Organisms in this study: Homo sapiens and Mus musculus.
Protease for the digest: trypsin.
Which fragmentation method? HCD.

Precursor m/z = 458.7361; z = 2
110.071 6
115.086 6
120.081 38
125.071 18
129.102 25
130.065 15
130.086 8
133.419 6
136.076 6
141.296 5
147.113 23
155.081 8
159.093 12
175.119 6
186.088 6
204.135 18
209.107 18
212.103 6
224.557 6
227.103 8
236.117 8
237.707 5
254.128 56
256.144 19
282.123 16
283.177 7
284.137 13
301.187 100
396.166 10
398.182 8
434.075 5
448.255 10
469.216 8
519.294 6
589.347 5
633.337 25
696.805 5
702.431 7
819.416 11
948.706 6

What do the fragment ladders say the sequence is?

The precursor's neutral mass is 915.458 Da, given m/z 458.7361 and charge 2+.

Stepping through the y ions from the C-terminus, beginning from water plus a proton (19.018):
y1 147.113: +128.095 = K
y2 204.135: +57.022 = G
y3 301.187: +97.052 = P
y4 448.255: +147.068 = F
y5 519.294: +71.039 = A
y6 633.337: +114.043 = N
y7 819.416: +186.079 = W
Step from the last y ion to MH+: 97.05 = P

From the N-terminus, the b series, with one proton (1.007) as its origin:
b2 284.137: +283.130 = perhaps P + W (order unknown)
b3 398.182: +114.045 = N
b4 469.216: +71.034 = A

PWNAFPGK matches; calculated mass 915.460 Da.

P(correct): 99%
Peak annotations:
147.113	y1
204.135	y2
301.187	y3
448.255	y4
519.294	y5
633.337	y6
819.416	y7
284.137	b2
398.182	b3
469.216	b4
129.102	y1-H2O
130.086	y1-NH3
283.177	y3-H2O
256.144	a2
155.081	internal-PG
186.088	internal-NA
120.081	Imm-F
159.093	Imm-W